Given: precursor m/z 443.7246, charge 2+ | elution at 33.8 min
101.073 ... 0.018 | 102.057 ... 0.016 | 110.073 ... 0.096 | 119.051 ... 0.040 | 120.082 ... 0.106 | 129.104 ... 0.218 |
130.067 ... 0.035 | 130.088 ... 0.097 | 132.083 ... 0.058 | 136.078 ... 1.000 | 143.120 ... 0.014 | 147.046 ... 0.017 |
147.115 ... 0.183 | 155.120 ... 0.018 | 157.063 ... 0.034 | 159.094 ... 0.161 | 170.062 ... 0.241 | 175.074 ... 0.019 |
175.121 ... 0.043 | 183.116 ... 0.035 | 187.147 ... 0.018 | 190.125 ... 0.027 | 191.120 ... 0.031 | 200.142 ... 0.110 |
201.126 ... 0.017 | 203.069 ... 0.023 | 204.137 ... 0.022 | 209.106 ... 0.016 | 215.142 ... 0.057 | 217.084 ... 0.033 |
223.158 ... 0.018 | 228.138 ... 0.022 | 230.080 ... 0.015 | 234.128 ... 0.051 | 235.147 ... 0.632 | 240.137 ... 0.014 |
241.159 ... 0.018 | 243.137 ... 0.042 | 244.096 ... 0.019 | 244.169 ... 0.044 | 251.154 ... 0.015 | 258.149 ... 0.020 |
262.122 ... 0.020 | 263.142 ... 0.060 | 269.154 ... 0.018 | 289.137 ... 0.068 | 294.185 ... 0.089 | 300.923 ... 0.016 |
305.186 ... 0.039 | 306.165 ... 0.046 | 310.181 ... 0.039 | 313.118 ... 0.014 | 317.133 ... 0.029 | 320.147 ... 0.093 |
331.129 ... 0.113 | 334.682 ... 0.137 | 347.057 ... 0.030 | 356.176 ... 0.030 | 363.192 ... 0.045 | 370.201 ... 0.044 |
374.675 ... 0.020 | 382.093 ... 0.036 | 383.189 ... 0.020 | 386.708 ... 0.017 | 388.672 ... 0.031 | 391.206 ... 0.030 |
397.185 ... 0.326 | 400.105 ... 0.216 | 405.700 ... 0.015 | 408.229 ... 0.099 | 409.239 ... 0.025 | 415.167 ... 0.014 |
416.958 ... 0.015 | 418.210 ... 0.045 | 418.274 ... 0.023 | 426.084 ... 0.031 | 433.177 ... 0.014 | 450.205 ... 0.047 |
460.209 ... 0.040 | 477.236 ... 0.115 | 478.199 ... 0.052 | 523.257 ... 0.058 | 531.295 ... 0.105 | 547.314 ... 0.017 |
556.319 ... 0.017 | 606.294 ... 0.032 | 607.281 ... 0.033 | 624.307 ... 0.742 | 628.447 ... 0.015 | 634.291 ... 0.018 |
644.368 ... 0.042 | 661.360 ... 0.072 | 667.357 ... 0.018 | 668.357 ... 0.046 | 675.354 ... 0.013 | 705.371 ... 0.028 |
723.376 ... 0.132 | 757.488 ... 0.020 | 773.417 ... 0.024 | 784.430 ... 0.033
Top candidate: YVTDNFK
Assignment confidence: good
Alternative assignments: SDQFVYK (speculative)
Modifications: none | Elemental formula: C41H59N9O13 | Precursor mass error: +12.9 ppm | Matched intensity: 53% | Residues whose order the peaks leave open: none
Assigned peaks for the leading candidate: immonium F at 120.082 | y1-H2O at 129.104 | y1-NH3 at 130.088 | immonium Y at 136.078 | y1 at 147.115 | int. VT-H2O at 183.116 | int. VT at 201.126 | int. TD at 217.084 | int. DN at 230.080 | int. NF-CO at 234.128 | a2 at 235.147 | int. NF at 262.122 | b2 at 263.142 | y2 at 294.185 | int. TDN-H2O at 313.118 | int. TDN at 331.129 | y3-NH3 at 391.206 | y3 at 408.229 | int. TDNF at 478.199 | y4 at 523.257 | y5-H2O at 606.294 | y5-NH3 at 607.281 | y5 at 624.307 | y6-H2O at 705.371 | y6 at 723.376

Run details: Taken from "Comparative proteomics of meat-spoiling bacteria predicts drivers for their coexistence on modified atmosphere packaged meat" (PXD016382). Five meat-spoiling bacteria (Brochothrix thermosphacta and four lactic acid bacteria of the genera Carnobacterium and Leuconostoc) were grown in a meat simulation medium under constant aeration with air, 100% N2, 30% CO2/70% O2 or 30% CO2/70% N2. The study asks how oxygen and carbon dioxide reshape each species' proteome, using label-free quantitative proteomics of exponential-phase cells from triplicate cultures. The sample: material: bacterial cells; medium: meat simulation medium; time: exponential growth phase. For digestion, trypsin was used. Instrument: Q Exactive HF-X; fragmentation: HCD.